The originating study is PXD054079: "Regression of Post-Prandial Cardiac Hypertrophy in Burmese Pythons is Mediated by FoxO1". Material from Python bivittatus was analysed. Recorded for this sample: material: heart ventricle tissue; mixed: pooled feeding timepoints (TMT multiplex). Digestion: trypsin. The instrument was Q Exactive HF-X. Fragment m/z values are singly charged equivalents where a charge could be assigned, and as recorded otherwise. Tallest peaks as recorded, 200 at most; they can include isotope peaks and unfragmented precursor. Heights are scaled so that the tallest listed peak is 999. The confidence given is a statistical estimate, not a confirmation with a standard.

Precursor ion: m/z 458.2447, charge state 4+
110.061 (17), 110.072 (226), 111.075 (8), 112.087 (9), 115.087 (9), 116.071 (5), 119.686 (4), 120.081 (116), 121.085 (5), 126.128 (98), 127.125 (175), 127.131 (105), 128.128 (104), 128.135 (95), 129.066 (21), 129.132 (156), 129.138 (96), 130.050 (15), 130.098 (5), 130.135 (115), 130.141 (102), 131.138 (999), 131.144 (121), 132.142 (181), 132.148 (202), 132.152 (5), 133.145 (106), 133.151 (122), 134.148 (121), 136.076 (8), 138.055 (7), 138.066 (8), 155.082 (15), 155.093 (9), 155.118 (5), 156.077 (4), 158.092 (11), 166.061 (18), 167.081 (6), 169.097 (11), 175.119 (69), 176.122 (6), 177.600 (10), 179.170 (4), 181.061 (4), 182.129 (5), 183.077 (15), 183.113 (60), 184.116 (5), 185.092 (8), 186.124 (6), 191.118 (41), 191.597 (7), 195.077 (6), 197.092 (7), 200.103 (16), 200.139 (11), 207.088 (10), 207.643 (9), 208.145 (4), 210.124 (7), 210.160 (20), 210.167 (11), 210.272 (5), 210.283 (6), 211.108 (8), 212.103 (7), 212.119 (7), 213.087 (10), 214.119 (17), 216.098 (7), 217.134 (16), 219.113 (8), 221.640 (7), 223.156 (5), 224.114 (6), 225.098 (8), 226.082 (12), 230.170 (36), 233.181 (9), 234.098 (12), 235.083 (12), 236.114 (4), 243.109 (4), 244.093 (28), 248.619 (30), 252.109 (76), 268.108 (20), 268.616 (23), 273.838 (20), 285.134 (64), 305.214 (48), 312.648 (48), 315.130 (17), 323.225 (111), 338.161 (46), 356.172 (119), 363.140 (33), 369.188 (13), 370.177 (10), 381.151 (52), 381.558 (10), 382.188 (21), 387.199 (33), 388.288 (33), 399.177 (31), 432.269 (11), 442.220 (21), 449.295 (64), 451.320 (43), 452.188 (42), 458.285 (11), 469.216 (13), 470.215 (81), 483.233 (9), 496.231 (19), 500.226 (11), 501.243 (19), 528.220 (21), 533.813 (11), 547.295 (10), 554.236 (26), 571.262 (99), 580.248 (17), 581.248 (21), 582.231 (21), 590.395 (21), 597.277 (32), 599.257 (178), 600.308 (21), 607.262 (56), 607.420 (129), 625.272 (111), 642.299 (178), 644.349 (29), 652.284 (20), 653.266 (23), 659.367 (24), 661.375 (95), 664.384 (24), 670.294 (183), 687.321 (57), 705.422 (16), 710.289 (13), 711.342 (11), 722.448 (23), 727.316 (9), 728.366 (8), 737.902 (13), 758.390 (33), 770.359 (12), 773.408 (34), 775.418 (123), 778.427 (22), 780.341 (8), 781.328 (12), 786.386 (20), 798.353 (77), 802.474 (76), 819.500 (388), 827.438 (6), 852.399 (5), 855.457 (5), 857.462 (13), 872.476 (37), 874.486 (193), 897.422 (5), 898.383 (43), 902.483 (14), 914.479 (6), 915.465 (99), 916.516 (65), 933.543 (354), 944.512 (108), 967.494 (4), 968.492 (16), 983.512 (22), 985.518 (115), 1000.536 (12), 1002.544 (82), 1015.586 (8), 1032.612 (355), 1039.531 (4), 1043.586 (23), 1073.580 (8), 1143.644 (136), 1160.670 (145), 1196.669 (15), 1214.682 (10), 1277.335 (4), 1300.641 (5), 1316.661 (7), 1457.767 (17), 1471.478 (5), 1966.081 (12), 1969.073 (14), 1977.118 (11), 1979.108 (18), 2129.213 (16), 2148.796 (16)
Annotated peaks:
mz,ion
451.32,y1 +K[+304.2071]
607.42,y2 +R
722.45,y3 +D
819.50,y4 +P
273.84,y4 3+
933.54,y5 +N
1032.61,y6 +V
1160.67,y7 +Q
737.90,y10 2+ +NEA
219.11,b2 +AF
356.17,b3 +H
470.22,b4 +N
599.26,b5 +E
670.29,b6 +A
798.35,b7 +Q
897.42,b8 +V
590.40,y2-NH3
705.42,y3-NH3
802.47,y4-NH3
916.52,y5-NH3
1015.59,y6-NH3
1143.64,y7-NH3
1214.68,y8-NH3
1457.77,y10-NH3
338.16,b3-H2O
581.25,b5-H2O
582.23,b5-NH3
652.28,b6-H2O
653.27,b6-NH3
780.34,b7-H2O
781.33,b7-NH3
191.12,a2
442.22,a4
571.26,a5
642.30,a6
770.36,a7
185.09,PD-CO internal
186.12,VN-CO internal
200.10,AQ internal
212.10,NP internal
213.09,PD internal
214.12,VN internal
216.10,NE-CO internal
224.11,HN-CO internal
226.08,NE-H2O internal
244.09,NE internal
252.11,HN internal
285.13,FH internal
315.13,NEA internal
363.14,HNE-H2O internal
369.19,PDR internal
381.15,HNE internal
399.18,FHN internal
452.19,HNEA internal
483.23,NPDR internal
528.22,FHNE internal
110.07,immonium H
112.09,immonium R-NH3
120.08,immonium F
305.21,intact tag
126.13,reporter ion
127.13,reporter ion
127.13,reporter ion
128.13,reporter ion
128.14,reporter ion
129.13,reporter ion
129.14,reporter ion
130.14,reporter ion
130.14,reporter ion
131.14,reporter ion
131.14,reporter ion
132.14,reporter ion
132.15,reporter ion
132.15,reporter ion
133.15,reporter ion
133.15,reporter ion
134.15,reporter ion
111.08,immonium H M+1
121.09,immonium F M+1
Putative peptide: AFHNEAQVNPDRK[+304.2071] (very high, 99%)
Matched intensity: 71%
Bond coverage: 11 of 12
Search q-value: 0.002
Species: Python bivittatus
Observed mass: 1828.950 Da